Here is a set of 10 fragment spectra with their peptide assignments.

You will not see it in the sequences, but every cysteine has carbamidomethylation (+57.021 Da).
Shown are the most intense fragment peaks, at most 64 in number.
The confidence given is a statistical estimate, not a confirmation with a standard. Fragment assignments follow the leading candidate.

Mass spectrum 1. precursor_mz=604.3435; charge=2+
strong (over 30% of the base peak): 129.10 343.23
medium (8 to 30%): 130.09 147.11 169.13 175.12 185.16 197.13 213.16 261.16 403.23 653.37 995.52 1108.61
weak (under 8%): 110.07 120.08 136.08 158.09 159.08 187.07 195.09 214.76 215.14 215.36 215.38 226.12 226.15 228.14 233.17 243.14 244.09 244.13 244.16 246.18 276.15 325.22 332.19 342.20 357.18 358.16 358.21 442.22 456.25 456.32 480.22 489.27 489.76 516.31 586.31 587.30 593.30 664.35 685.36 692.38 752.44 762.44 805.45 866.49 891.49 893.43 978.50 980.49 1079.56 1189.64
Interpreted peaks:
147.11	y1 +K
261.16	y2 +N
332.19	y3 +A
403.23	y4 +A
516.31	y5 +I
653.37	y6 +H
752.44	y7 +V
866.49	y8 +N
995.52	y9 +E
1108.61	y10 +L
213.16	b2 +VL
342.20	b3 +E
456.25	b4 +N
692.38	b6 +VH
805.45	b7 +I
129.10	y1-H2O
130.09	y1-NH3
244.13	y2-NH3
978.50	y9-NH3
489.27	y9-H2O++
185.16	a2
215.14	internal LE-CO
243.14	internal LE
244.09	internal EN
357.18	internal LEN
480.22	internal ENVH
110.07	H immonium
Sequences that fit:
1) VLENVHIAANK	99%
Bond coverage: 10 of 10

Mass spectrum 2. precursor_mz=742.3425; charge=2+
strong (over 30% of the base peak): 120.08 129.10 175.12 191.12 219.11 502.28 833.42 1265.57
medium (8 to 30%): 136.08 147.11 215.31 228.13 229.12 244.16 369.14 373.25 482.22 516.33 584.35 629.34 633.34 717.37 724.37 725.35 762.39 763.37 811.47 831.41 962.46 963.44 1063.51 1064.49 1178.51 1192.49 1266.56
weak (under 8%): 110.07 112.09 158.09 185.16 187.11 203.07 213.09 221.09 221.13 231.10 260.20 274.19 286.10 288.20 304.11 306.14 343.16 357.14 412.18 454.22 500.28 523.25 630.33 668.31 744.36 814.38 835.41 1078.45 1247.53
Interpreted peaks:
175.12	y1 +R
274.19	y2 +V
373.25	y3 +V
633.34	y5 +ME
762.39	y6 +E
833.42	y7 +A
962.46	y8 +E
1063.51	y9 +T
1265.57	y11 +SD
219.11	b2 +FA
306.14	b3 +S
158.09	y1-NH3
523.25	y9-H2O++
1192.49	b11-H2O
191.12	a2
203.07	internal SD
213.09	internal TE-H2O
229.12	internal EV
231.10	internal TE
304.11	internal SDT
112.09	R-NH3 immonium
120.08	F immonium
Sequences that fit:
1) FASDTEAEMEVVR	99%
Bond coverage: 10 of 12

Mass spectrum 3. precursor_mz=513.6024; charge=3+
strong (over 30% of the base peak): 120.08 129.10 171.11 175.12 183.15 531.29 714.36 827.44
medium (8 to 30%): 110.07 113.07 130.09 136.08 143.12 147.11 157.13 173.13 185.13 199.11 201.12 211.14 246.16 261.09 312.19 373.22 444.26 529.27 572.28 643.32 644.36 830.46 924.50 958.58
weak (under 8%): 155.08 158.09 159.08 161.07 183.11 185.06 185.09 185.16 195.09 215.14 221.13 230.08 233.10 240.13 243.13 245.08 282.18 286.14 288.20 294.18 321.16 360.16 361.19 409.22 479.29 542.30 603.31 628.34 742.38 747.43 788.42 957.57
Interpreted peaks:
175.12	y1 +R
373.22	y3 +PT
444.26	y4 +A
531.29	y5 +S
830.46	y8 +SVL
230.08	b2 +DN
158.09	y1-NH3
110.07	H immonium
Sequences that fit:
1) DNQTIHSVLSAPTR	99%
Bond coverage: 6 of 13

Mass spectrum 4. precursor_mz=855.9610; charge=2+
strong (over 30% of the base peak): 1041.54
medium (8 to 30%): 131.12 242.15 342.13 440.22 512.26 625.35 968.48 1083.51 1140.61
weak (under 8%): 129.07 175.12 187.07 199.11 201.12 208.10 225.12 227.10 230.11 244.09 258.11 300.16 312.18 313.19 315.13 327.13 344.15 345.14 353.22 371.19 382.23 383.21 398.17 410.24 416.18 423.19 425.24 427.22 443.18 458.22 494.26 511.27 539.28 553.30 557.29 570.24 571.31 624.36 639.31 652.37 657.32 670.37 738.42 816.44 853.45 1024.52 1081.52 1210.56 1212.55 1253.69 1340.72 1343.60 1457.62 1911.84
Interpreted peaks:
175.12	y1 +R
816.44	y8
1041.54	y10 +PQ
1140.61	y11 +V
1253.69	y12 +L
1340.72	y13 +S
129.07	b2 +AG
258.11	b3 +E
371.19	b4 +L
458.22	b5 +S
571.31	b6 +L
670.37	b7 +V
1024.52	y10-NH3
440.22	b5-H2O
553.30	b6-H2O
652.37	b7-H2O
230.11	a3
187.07	internal GE
201.12	internal LS
300.16	internal GEL
Sequences that fit:
1) AGELSLVPQGQGQSLAR	99%
Bond coverage: 8 of 16

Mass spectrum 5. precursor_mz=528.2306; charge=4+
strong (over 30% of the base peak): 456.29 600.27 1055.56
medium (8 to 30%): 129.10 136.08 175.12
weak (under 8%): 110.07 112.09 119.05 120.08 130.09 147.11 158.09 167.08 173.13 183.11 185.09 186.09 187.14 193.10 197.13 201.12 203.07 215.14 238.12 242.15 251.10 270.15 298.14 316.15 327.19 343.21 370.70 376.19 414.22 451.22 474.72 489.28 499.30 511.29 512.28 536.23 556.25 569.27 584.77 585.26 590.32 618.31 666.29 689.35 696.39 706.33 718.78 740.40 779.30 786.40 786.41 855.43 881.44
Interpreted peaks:
175.12	y1 +R
569.27	y4 +EQH
706.33	y5 +H
474.72	y7++ +NQ
556.25	y8++ +Y
584.77	y9++ +G
666.29	y10++ +Y
201.12	b2 +LS
316.15	b3 +D
536.23	b5 +YG
779.30	b7 +QD
158.09	y1-NH3
183.11	b2-H2O
298.14	b3-H2O
173.13	a2
110.07	H immonium
112.09	R-NH3 immonium
136.08	Y immonium
Sequences that fit:
1) LSDYGQDYGYNQHEQHR	99%
Bond coverage: 10 of 16

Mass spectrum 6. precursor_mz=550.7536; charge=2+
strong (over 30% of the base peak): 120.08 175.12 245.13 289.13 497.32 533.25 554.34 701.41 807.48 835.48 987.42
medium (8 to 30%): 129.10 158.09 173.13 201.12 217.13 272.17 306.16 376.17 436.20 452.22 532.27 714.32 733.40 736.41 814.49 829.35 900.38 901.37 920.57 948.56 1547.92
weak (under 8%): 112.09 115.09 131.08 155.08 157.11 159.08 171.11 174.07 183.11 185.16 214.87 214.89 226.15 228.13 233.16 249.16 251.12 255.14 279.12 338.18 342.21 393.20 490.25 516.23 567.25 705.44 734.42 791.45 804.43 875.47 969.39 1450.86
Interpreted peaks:
175.12	y1 +R
338.18	y2 +Y
452.22	y3 +N
567.25	y4 +D
714.32	y5 +F
829.35	y6 +D
900.38	y7 +A
987.42	y8 +S
201.12	b2 +IS
157.11	y1-H2O
158.09	y1-NH3
183.11	b2-H2O
173.13	a2
112.09	R-NH3 immonium
120.08	F immonium
Sequences that fit:
1) ISADFDNYR	99%
Bond coverage: 8 of 8

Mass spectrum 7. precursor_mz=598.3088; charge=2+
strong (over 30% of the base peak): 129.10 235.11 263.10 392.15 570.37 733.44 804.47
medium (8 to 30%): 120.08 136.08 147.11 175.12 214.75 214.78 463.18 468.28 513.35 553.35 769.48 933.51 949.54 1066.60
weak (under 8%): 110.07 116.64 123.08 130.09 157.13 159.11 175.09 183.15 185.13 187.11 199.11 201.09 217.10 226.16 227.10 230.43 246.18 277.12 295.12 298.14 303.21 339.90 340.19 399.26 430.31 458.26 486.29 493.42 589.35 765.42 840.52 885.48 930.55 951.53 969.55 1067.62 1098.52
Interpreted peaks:
175.12	y1 +R
303.21	y2 +K
513.35	y4 +PI
570.37	y5 +G
733.44	y6 +Y
804.47	y7 +A
933.51	y8 +E
263.10	b2 +DF
392.15	b3 +E
463.18	b4 +A
553.35	y5-NH3
458.26	y8-H2O++
235.11	a2
201.09	internal EA
277.12	internal FE
120.08	F immonium
136.08	Y immonium
Sequences that fit:
1) DFEAYGPIKR	99%
Bond coverage: 7 of 9

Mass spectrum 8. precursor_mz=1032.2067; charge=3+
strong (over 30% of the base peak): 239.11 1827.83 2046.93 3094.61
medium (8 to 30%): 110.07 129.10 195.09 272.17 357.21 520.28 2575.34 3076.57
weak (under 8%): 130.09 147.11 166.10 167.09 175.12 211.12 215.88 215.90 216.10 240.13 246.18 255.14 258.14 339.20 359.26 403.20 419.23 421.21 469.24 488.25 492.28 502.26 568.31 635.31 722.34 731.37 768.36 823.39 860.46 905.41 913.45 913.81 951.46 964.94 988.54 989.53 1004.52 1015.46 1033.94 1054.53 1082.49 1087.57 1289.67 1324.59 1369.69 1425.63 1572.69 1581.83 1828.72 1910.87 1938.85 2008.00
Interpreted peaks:
147.11	y1 +K
246.18	y2 +V
359.26	y3 +L
860.46	y8
1581.83	y14
1004.52	y18++
2575.34	y23
1369.69	y24++ +Y
258.14	b2 +EK
357.21	b3 +V
520.28	b4 +Y
1087.57	b9
2008.00	b17
129.10	y1-H2O
130.09	y1-NH3
240.13	b2-H2O
339.20	b3-H2O
502.26	b4-H2O
492.28	a4
3094.61	precursor
110.07	H immonium
Sequences that fit:
1) EKVYPENKVPSLEHDNQVKGESLDLVK	90%
Bond coverage: 10 of 26

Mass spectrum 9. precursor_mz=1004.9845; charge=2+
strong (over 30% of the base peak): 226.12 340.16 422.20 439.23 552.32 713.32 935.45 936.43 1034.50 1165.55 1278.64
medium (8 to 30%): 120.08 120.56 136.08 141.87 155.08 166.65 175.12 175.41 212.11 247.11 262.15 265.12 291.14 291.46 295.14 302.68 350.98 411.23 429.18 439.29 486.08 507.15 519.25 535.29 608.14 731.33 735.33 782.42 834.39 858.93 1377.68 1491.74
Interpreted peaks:
175.12	y1 +R
262.15	y2 +S
519.25	y4 +QE
735.33	y6 +TD
834.39	y7 +V
935.45	y8 +T
1034.50	y9 +V
1165.55	y10 +M
1278.64	y11 +L
1377.68	y12 +V
1491.74	y13 +N
858.93	y16++ +PGA
731.33	b7
429.18	b4-H2O
713.32	b7-H2O
265.12	a2
155.08	internal PG
226.12	internal PGA
340.16	internal PGAN
439.23	internal PGANV
552.32	internal PGANVL
136.08	Y immonium
Sequences that fit:
1) EYPGANVLMVTVTDQESR	99%
Bond coverage: 12 of 17

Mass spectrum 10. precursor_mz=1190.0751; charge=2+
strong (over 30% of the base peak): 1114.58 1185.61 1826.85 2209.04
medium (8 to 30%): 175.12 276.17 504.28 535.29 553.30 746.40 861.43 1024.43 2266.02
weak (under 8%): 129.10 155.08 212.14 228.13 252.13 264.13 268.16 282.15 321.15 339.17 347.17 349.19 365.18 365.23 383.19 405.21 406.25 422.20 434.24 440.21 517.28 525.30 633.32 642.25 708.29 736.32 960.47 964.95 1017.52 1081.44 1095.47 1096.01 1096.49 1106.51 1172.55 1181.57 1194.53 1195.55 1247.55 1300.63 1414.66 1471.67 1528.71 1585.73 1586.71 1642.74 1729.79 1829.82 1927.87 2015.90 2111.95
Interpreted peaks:
175.12	y1 +R
276.17	y2 +T
405.21	y3 +E
504.28	y4 +V
633.32	y5 +E
746.40	y6 +L
861.43	y7 +D
1017.52	y9 +GV
1114.58	y10 +P
1185.61	y11 +A
1300.63	y12 +D
1414.66	y14 +GG
1471.67	y15 +G
1528.71	y16 +G
1585.73	y17 +G
1642.74	y18 +G
1729.79	y19 +S
1826.85	y20 +P
1927.87	y21 +T
2111.95	y23 +PS
2209.04	y24 +P
2266.02	y25 +G
268.16	b3 +IGP
365.23	b4 +P
553.30	b6 +ST
1194.53	b15
1096.01	y24-H2O++
1096.49	y24-NH3++
434.24	b5-H2O
535.29	b6-H2O
1247.55	b16-H2O
525.30	a6
1181.57	precursor-NH3++
155.08	internal GP
252.13	internal GPP
264.13	internal PPS-H2O
282.15	internal PPS
339.17	internal GPPS
383.19	internal PPST
Sequences that fit:
1) IGPPSTPSGGGGGGDAPGVDLEVETR	99%
Bond coverage: 23 of 25

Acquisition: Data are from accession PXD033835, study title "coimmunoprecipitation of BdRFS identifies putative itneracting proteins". The sample analysed here came from Brachypodium distachyon. The proteins underwent trypsin digestion. Data were collected on Q Exactive HF. Where isotope peaks gave a fragment's charge, it was converted to its singly charged m/z.